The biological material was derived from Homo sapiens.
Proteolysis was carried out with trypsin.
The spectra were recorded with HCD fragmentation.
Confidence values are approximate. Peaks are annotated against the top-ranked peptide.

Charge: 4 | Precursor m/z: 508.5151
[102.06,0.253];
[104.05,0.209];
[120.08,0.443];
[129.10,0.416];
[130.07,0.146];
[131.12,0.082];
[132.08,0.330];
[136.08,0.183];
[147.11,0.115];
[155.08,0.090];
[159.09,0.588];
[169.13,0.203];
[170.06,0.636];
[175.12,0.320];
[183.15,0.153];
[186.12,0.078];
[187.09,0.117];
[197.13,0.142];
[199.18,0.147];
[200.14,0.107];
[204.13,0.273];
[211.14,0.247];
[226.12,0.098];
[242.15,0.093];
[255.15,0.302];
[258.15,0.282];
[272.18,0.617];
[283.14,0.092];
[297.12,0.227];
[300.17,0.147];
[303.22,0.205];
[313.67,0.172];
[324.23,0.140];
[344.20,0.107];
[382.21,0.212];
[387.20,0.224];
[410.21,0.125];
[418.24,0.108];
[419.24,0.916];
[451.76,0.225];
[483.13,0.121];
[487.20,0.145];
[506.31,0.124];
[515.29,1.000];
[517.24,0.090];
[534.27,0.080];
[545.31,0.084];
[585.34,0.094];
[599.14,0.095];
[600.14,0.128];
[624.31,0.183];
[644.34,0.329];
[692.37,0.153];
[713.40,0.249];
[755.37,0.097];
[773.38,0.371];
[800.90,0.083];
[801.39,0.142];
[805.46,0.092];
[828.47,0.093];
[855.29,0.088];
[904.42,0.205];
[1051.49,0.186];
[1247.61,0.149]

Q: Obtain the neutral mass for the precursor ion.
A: The expression (m/z − 1.00728) × 4 evaluates to 2030.031 Da.

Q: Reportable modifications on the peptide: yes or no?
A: No reportable modification.

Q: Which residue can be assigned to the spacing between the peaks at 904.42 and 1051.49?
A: Subtraction gives 147.07, which matches the residue mass of phenylalanine (F) (147.07).

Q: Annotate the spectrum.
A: y1 (147.11), y2 (303.22), y3 (418.24), y4 (515.29), y4^2 (258.15), y5 (644.34), y6 (773.38), y7 (904.42), y8 (1051.49), y10 (1247.61), y10^2 (624.31), b2 (300.17), y1-18 (129.10), y5-18^2 (313.67), y6-18 (755.37), y8-18^2 (517.24), y13-18^2 (800.90), y13-17^2 (801.39), a2 (272.18), PV-28 internal (169.13), PV internal (197.13), LQ internal (242.15), PVF internal (344.20), E immonium (102.06), M immonium (104.05), F immonium (120.08), W immonium (159.09)

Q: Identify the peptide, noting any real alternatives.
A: WILQDKPVFMEEPDRK
Chance of being right: 99%
Other contenders: none

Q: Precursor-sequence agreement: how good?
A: Taking 508.5147 as the calculated m/z, the error equals +0.9 ppm.